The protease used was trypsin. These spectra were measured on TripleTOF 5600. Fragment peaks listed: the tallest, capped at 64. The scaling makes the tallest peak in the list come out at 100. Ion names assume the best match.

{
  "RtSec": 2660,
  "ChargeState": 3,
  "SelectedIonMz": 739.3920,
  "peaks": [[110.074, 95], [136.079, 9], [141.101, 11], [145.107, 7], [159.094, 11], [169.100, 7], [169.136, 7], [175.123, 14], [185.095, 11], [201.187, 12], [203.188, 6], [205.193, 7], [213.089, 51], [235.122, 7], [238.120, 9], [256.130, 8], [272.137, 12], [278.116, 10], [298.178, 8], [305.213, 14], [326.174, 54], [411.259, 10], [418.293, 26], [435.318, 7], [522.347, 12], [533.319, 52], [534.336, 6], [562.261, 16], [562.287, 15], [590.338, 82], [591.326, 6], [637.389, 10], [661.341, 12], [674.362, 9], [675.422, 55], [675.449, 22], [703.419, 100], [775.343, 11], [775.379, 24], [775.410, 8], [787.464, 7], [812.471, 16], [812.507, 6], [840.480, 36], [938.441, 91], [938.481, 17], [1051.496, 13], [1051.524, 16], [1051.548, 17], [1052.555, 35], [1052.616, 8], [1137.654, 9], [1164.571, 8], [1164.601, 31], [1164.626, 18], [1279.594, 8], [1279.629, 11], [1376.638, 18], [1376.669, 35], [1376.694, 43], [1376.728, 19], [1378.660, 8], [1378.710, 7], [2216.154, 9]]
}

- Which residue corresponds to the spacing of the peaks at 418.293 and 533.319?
  That is a gap of 115.026, so it matches aspartate (D) (residue mass 115.027).

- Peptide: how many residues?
  Peptide length = 16 residues.

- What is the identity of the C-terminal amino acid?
  Arginine, i.e. R.

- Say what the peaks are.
  238.120: y3++ +WNR
562.261: y4 +S
661.341: y5 +V
775.379: y6 +N
938.441: y7 +Y
1051.524: y8 +I
1164.601: y9 +L
1279.629: y10 +D
1376.694: y11 +P
418.293: b1 +[iTRAQ8plex]-L
533.319: b2 +D
590.338: b3 +G
703.419: b4 +L
840.480: b5 +H
1052.555: b7 +PD
272.137: y2-NH3
2216.154: parent

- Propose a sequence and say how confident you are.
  {"[iTRAQ8plex]-LDGLHPDLIYNVSWNR": "near certain"}

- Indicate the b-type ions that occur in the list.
  b1, b2, b3, b4, b5 and b7.